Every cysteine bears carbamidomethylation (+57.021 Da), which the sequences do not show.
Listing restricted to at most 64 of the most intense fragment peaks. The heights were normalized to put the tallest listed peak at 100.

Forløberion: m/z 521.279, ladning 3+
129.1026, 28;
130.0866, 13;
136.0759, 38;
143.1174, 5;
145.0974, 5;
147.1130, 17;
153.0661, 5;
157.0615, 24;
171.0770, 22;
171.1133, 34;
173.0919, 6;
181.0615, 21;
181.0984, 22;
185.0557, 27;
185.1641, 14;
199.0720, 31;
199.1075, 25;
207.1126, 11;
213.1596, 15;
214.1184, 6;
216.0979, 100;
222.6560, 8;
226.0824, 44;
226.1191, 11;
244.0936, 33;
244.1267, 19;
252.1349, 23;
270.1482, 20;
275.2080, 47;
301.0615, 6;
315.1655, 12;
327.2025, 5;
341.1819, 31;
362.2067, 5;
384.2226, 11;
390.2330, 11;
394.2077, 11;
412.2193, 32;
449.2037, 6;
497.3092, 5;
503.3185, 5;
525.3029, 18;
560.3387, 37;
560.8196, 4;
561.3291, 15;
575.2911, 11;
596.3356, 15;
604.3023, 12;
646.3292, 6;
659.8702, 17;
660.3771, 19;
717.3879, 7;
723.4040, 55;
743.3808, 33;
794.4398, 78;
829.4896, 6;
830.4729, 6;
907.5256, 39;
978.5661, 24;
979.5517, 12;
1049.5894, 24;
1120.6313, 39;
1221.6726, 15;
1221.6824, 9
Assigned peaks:
y1	147.1130
y2	275.2080
y3	390.2330
y4	503.3185
y5	560.3387
y6	723.4040
y6²⁺	362.2067
y7	794.4398
y8	907.5256
y9	978.5661
y10	1049.5894
y10²⁺	525.3029
y11	1120.6313
y11²⁺	560.8196
y12	1221.6824
y13²⁺	659.8702
b2	244.0936
y1-H2O	129.1026
y1-NH3	130.0866
b2-H2O	226.0824
a2	216.0979
int GL-CO	143.1174
int TA-CO	145.0974
int GL	171.1133
int TA	173.0919
int PT-H2O	181.0984
int PT	199.1075
int AAA	214.1184
int DK	244.1267
int TAAA	315.1655
int AAAI	327.2025
int PTAA	341.1819
int PTAAA	412.2193
int YGLD	449.2037
Y immonium	136.0759
y13²⁺ M+1	660.3771
Candidate: NEPTAAAIAYGLDKK
Confidence: confident, 99%
Bond coverage: 13 of 14 | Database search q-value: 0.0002 | Protein: Hsp70-like protein (BJF96_g302, A0A2J8E5I6) | Position in protein: 175-189 | Taxon: Verticillium dahliae | Specificity: one end was not made by the enzyme

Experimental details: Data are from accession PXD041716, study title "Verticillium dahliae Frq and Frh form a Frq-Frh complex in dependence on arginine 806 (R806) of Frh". Material from Verticillium dahliae JR2 was analysed. Protease: trypsin. Instrument for these spectra: Q Exactive HF. Fragment m/z values are singly charged equivalents where a charge could be assigned, and as recorded otherwise.